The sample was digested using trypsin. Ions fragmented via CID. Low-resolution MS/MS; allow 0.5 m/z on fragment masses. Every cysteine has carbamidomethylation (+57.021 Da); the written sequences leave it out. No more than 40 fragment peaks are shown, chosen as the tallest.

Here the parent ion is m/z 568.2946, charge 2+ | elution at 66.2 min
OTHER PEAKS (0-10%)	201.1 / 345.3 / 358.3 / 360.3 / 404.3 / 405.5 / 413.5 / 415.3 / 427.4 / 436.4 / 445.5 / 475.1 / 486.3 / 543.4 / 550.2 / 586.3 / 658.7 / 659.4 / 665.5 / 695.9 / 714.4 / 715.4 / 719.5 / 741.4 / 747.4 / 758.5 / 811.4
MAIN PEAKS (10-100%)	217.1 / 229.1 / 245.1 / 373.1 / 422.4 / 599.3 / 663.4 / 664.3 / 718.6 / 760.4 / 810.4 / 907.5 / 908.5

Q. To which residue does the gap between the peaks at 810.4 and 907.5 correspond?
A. Taking the difference yields 97.1, in agreement with proline (P), residue mass 97.1.

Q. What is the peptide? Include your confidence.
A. VEPFLQQM[Oxidation]K [very strong]

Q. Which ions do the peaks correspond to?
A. y3 +QM[Oxidation]K at 422.4, y4 +Q at 550.2, y5 +L at 663.4, y6 +F at 810.4, y7 +P at 907.5, b2 +VE at 229.1, b5 +PFL at 586.3, b6 +Q at 714.4, y3-H2O at 404.3, a2 at 201.1, y5 M+1 at 664.3, b6 M+1 at 715.4, y6 M+1 at 811.4, y7 M+1 at 908.5

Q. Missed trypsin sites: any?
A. There are none.

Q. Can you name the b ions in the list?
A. b2, b5 and b6.

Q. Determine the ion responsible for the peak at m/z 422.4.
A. The peak at m/z 422.4 belongs to y3, i.e. the last 3 residues (QMK), charge 1+.